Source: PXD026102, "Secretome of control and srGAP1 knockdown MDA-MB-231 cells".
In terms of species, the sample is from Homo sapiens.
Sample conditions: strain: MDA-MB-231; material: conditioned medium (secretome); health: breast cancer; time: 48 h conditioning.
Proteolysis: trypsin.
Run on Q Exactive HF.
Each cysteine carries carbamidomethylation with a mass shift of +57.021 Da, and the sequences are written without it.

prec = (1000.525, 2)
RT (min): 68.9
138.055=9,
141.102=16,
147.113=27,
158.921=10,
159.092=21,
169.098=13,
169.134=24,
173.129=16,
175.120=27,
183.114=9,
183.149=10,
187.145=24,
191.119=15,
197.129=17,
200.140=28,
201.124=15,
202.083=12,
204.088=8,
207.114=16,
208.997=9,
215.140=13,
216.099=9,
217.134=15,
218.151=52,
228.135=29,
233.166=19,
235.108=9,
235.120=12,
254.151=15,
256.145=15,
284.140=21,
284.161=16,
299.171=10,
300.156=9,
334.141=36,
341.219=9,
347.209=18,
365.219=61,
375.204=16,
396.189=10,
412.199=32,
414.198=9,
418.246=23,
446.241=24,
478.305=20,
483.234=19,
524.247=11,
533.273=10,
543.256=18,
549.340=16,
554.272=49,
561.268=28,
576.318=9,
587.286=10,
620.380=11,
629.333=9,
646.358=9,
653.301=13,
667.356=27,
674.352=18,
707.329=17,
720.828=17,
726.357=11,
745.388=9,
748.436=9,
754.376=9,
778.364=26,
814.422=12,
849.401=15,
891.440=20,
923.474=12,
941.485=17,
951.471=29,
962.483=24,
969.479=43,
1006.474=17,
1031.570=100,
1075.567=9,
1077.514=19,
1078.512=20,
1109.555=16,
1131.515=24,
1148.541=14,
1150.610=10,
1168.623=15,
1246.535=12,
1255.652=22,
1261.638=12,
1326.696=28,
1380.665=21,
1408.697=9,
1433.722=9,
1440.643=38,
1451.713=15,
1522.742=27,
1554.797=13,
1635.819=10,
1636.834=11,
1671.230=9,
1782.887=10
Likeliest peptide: GGLFADIASHPWQAAIFAK - very high, 99%
Mods: none
Formula: C95H138N24O24
Matched intensity: 58%
Cleavages seen: 15 of 18
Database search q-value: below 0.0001
Protein: Tissue-type plasminogen activator (PLAT, P00750)
Residues whose order the peaks leave open: G1-L3, P11-W12
Interpreted peaks:
1031.570 y9
365.219 y3
218.151 y2
554.272 internal PWQAA
969.479 b10
334.141 internal FAD
412.199 internal PWQ
228.135 b3
951.471 b10-18
1326.696 y12
200.140 a3
561.268 b6
147.113 y1
667.356 internal PWQAAI
1522.742 b15
446.241 b5
418.246 a5
1255.652 y11
159.092 Imm-W
284.140 internal PW
1380.665 b13
478.305 y4
483.234 internal PWQA
543.256 b6-18
347.209 y3-18
674.352 b7
941.485 a10
375.204 b4
549.340 y5
201.124 y2-17
1451.713 b14
1168.623 y10
256.145 internal PW-28
1554.797 y14
235.120 internal HP
814.422 b9-18
620.380 y6
726.357 b14^2
1636.834 b16 isotope
533.273 a6
1635.819 b16
1782.887 b17
748.436 y7
646.358 a7
300.156 internal ADI
745.388 b8